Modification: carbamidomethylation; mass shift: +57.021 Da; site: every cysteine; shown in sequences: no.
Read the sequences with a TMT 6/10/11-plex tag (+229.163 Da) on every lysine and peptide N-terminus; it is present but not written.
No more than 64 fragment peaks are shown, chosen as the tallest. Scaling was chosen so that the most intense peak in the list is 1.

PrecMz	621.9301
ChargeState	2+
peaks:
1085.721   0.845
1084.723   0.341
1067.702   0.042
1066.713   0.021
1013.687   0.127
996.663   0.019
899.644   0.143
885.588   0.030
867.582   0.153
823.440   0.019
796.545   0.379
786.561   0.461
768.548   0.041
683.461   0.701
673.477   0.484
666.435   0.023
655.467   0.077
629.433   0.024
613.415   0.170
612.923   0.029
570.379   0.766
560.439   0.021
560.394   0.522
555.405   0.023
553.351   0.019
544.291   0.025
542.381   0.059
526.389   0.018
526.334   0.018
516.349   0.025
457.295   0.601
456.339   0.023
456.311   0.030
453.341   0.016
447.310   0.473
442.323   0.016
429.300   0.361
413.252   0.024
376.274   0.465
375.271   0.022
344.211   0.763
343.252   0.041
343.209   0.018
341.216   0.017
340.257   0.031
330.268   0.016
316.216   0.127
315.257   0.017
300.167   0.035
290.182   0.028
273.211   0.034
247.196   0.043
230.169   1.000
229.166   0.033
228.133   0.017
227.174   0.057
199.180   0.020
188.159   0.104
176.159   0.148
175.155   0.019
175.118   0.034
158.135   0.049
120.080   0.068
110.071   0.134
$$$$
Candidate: NILLLAK (0.99)
Calculated mass: 1241.8477 Da
Bonds covered: 6 of 6
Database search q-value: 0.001
Source protein: VPS10 domain-containing protein (NEMVEDRAFT_v1g242499, A7S315)
Location: 141-147
Taxon: Nematostella vectensis
Precursor neutral mass: 1241.846 Da
Residues whose order the peaks leave open: none
Peaks accounted for:
* 230.169 = tag ion
* 570.379 = b3
* 344.211 = b1
* 683.461 = b4
* 457.295 = b2
* 560.394 = y3
* 673.477 = y4
* 447.310 = y2
* 376.274 = y1
* 786.561 = y5
* 796.545 = b5
* 429.300 = a2
* 613.415 = precursor-NH3++
* 867.582 = b6
* 899.644 = y6
* 316.216 = a1
* 655.467 = y4-H2O
* 542.381 = a3
* 227.174 = internal IL
* 768.548 = a5
* 340.257 = internal ILL
* 612.923 = precursor-H2O++
* 666.435 = b4-NH3
* 199.180 = internal IL-CO
* 553.351 = b3-NH3
* 453.341 = internal ILLL

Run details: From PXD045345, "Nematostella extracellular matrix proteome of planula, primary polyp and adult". The sample under study is from Nematostella vectensis. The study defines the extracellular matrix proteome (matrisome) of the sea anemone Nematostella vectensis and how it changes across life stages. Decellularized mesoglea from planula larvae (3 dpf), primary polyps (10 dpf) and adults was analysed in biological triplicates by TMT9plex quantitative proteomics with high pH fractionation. Sample details: material: decellularized mesoglea (extracellular matrix). Proteins were proteolysed with trypsin. Instrument | Q Exactive.